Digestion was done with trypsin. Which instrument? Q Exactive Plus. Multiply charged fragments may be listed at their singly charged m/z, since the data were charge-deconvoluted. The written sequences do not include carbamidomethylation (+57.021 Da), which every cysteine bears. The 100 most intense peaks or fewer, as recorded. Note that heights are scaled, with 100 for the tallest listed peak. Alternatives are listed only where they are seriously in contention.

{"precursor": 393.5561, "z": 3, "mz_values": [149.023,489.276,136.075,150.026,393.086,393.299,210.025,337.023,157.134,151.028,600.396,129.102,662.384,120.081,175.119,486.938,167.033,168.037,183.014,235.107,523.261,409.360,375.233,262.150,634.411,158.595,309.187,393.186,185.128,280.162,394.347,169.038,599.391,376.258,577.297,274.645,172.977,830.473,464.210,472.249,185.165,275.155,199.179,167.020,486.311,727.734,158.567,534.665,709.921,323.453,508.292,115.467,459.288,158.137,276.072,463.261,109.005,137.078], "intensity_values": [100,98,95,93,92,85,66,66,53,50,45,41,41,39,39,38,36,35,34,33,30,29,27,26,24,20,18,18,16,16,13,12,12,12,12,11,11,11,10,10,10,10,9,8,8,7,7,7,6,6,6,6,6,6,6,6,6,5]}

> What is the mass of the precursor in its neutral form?
1177.646 Da, found by subtracting 1.00728 from the m/z and multiplying the difference by 3.

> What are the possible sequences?
YGKDLLNLSR, probability 99%

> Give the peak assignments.
136.075 (immonium Y), 137.078 (immonium Y iso1), 175.119 (y1), 262.150 (y2), 375.233 (y3), 464.210 (b4), 472.249 (y4-17), 489.276 (y4), 508.292 (y9^2), 577.297 (b5), 830.473 (y7)

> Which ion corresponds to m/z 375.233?
You are looking at y3 at m/z 375.233, which corresponds to the last 3 residues (LSR), charge 1+.

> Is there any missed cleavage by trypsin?
The count is 1, after K3.